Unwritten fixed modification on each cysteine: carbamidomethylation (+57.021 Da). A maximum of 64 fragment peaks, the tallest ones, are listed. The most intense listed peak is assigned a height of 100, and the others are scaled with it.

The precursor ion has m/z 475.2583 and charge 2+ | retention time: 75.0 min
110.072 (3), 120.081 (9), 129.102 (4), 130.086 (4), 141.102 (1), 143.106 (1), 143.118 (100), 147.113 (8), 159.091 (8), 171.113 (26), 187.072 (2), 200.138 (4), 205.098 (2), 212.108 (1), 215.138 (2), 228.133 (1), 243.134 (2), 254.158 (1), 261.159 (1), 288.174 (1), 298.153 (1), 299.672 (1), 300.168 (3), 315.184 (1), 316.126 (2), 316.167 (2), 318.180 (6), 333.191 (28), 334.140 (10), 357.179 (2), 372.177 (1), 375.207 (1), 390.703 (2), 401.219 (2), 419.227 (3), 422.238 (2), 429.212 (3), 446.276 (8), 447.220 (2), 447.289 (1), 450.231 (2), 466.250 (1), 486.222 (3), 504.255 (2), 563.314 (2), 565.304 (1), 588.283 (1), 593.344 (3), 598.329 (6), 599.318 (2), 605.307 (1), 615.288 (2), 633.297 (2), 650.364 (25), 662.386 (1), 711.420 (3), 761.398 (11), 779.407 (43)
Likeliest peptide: GLEGFLWK
Confidence: 99%
Next best: none
Formula: C47H68N10O11
Calculated mass: 948.5069 Da
Intensity explained: 85%
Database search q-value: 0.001
Neutral mass: 948.502 Da
Order not fixed by the main ion series: G1-L2
Annotated peaks: 120.081 is imm(F), 129.102 is y1-H2O, 130.086 is y1-NH3, 143.118 is a2, 147.113 is y1, 159.091 is imm(W), 171.113 is b2, 187.072 is int(EG), 205.098 is int(GF), 215.138 is int(LE-CO), 243.134 is int(LE), 261.159 is int(FL), 300.168 is int(LW), 315.184 is y2-H2O, 316.126 is int(EGF-H2O), 316.167 is y2-NH3, 318.180 is int(GFL), 333.191 is y2, 334.140 is int(EGF), 357.179 is b4, 446.276 is y3, 447.220 is int(LEGF), 466.250 is prec-H2O^2, 593.344 is y4, 599.318 is b6-H2O, 650.364 is y5, 761.398 is y6-H2O, 779.407 is y6

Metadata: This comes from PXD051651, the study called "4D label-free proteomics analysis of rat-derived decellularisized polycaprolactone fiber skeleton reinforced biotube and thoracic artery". Sample from Rattus norvegicus. The study profiles the proteins in two decellularized rat-derived scaffolds to judge their capacity to induce vascular regeneration as vascular grafts. It compares a decellularized polycaprolactone fiber skeleton reinforced biotube with decellularized thoracic artery using label-free proteomics. Sample details: material: decellularized polycaprolactone fiber reinforced biotube. Digest: trypsin. Spectra were acquired by HCD fragmentation; the instrument was Orbitrap Fusion.